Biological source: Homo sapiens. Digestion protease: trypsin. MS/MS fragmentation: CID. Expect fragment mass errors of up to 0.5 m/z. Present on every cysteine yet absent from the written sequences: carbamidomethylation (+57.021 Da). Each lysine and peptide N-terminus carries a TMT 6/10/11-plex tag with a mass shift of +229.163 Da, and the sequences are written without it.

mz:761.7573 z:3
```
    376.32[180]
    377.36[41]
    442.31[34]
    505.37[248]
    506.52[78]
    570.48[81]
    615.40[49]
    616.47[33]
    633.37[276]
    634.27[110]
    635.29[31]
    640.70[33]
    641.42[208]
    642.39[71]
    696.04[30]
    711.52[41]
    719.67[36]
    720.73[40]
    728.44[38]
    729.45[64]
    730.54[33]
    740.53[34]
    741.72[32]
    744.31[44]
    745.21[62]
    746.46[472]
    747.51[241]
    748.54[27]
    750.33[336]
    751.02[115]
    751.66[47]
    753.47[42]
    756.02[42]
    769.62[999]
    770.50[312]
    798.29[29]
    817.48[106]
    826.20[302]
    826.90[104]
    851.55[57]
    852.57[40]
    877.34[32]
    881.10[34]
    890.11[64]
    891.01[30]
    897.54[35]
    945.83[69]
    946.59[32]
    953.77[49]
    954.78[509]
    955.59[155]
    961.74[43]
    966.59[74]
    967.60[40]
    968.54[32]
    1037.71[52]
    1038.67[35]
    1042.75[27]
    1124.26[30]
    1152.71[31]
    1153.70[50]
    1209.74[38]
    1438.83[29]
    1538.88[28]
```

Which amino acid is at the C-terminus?
K, that is, lysine.

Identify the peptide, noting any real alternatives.
1. LVQAPLDADGDNVLQEK (99%)

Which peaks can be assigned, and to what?
769.62  b13++
954.78  b16++
746.46  y4
826.20  b14++
633.37  y3
505.37  y2
747.51  y4 isotope
641.42  b4
376.32  y1
634.27  y3 isotope
570.48  b3
506.52  y2 isotope
966.59  b7
642.39  b4 isotope
890.11  b15++
729.45  y4-NH3
851.55  b6
1037.71  b8
377.36  y1 isotope
852.57  b6 isotope
967.60  b7 isotope
1209.74  b10
728.44  y4-H2O
1038.67  b8 isotope
881.10  b15-H2O++
442.31  b2
730.54  y4-NH3 isotope
1152.71  b9
1438.83  b12

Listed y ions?
y1, y2, y3 and y4.

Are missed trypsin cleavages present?
It has none.